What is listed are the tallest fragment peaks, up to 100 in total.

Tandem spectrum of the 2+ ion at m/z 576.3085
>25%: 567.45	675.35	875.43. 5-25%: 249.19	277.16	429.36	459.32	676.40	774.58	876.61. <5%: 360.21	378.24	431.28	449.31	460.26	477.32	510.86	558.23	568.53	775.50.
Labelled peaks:
* 675.35 = y6
* 774.58 = y7
* 875.43 = y8
* 277.16 = b2
* 378.24 = b3
* 477.32 = b4
* 429.36 = y8-H2O^2
* 360.21 = b3-H2O
* 459.32 = b4-H2O
* 249.19 = a2
* 449.31 = a4
* 567.45 = prec-H2O^2
* 676.40 = y6 iso1
* 775.50 = y7 iso1
* 876.61 = y8 iso1
Best candidate: LYTVPWGTSK
P(correct): 0.90
Modified residues: none
Formula: C55H82N12O15
Intensity explained: 97%
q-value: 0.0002
Measured neutral mass: 1150.602 Da

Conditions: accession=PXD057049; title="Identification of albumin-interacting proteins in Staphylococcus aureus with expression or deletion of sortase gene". This sample is of Staphylococcus aureus origin. Digestion was done with trypsin. Spectra were acquired by CID fragmentation; the instrument was LTQ Orbitrap Elite. The fragment scans are low resolution (about ±0.5 m/z).